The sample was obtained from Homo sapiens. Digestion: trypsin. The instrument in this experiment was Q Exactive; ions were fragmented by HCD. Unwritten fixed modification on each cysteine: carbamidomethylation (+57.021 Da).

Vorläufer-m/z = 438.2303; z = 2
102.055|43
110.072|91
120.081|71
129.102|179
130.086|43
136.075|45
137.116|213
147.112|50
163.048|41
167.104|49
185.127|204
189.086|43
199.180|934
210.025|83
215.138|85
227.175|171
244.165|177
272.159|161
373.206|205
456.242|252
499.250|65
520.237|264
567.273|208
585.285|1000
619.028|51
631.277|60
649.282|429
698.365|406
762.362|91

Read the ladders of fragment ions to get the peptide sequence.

At charge 2+, a precursor m/z of 438.2303 gives a neutral mass of 874.446 Da.

y series read C-terminus first; origin at water plus a proton (19.018):
y1 185.127: +166.109 = R(+10.01)
y2 272.159: +87.032 = S
y3 373.206: +101.047 = T
y4 520.237: +147.031 = M(+15.99)
y5 649.282: +129.045 = E
y6 762.362: +113.080 = L/I
Delta (MH+ - last y): 113.09 = L/I

It matches LLEM[Oxidation]TSR[Label:13C(6)15N(4)], which is 874.446 Da by calculation. Caveat: nothing in these steps tells L from I.

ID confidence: near certain
Peak annotations: E immonium at 102.055; y1 at 185.127; internal TS at 189.086; a2 at 199.180; b2 at 227.175; y2 at 272.159; y3 at 373.206; y4-CH4SO at 456.242; y4 at 520.237; y5-CH4SO at 585.285; y5-H2O at 631.277; y5 at 649.282; y6-CH4SO at 698.365; y6 at 762.362